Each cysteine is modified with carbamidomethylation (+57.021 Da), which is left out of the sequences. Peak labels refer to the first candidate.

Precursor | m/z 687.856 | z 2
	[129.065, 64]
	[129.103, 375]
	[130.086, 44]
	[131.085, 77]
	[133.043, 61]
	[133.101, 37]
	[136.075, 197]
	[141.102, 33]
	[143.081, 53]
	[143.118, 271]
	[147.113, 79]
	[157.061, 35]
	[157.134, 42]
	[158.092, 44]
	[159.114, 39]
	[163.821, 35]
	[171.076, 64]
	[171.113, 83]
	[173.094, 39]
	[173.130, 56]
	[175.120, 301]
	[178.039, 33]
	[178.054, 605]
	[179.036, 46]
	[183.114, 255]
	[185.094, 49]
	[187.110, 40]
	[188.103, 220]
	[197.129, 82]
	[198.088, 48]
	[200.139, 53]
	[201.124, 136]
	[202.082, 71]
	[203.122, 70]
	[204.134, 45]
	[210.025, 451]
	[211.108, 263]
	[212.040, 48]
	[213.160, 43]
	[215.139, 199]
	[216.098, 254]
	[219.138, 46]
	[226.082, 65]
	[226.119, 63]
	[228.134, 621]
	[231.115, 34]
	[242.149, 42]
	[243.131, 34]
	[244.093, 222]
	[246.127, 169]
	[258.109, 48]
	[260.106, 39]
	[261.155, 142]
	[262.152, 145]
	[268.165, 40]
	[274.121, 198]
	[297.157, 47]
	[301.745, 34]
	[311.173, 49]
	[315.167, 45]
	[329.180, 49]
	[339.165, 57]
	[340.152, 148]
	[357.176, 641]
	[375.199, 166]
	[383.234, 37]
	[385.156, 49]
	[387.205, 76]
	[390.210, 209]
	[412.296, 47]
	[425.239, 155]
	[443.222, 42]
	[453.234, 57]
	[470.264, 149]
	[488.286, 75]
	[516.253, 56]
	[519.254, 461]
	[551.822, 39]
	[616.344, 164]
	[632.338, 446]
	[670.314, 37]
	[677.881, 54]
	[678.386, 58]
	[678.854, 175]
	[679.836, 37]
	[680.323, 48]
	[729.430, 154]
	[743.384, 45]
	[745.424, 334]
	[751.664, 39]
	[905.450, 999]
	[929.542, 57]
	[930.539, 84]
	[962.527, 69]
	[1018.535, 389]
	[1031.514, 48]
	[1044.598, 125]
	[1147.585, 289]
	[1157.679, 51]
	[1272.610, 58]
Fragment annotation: 133.043 [imm(C(cam))] | 158.092 [y(1)-NH3] | 175.120 [y(1)] | 200.139 [a(2)] | 211.108 [b(2)-NH3] | 226.082 [NE-H2O internal] | 228.134 [b(2)] | 244.093 [NE internal] | 246.127 [IC-CO internal] | 258.109 [EQ internal] | 262.152 [y(2)] | 274.121 [IC internal] | 329.180 [a(3)] | 339.165 [b(3)-H2O] | 340.152 [b(3)-NH3] | 357.176 [b(3)] | 387.205 [ICL internal] | 390.210 [y(3)] | 453.234 [y(7)++] | 470.264 [b(4)] | 516.253 [EICL internal] | 519.254 [y(4)] | 632.338 [y(5)] | 678.854 [p-H2O++] | 743.384 [b(6)] | 745.424 [y(6)] | 905.450 [y(7)] | 1018.535 [y(8)] | 1147.585 [y(9)]
Putative peptide: LNEICLLEQSR [99%]
Chemical formula: C57H99N17O20S | Share of listed intensity explained: 51% | Backbone bonds with an ion: 9 of 10 | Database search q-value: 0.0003 | Observed mass: 1373.697 Da | Order not fixed by the main ion series: L1-N2
Another precursor seems to contribute: NTLNSLIQLNNK (2+), giving 147.113 [y(1)] | 216.098 [b(2)] | 261.155 [y(2)] | 375.199 [y(3)] | 488.286 [y(4)] | 616.344 [y(5)] | 729.430 [y(6)] | 929.542 [y(8)]

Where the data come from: Origin (species): Dictyostelium discoideum. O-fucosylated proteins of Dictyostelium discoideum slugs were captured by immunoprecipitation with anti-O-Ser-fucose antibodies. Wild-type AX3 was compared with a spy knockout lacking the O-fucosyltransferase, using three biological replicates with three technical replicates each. Anti-FOS antibody bead immunoprecipitation from CHAPS lysate, elution with methylfucoside in urea, reduction, alkylation, LysC/trypsin digestion, C18 cleanup; nanoLC 75 min gradient, Q Exactive Plus, stepped HCD, top 20. The sample: strain: AX3; genotype: wild type; treatment: immunoprecipitation with anti-O-Ser-fucose antibody; extract: anti-FOS immunoprecipitate. Protein cleavage by trypsin. Fragmentation by HCD; spectra measured on Q Exactive Plus.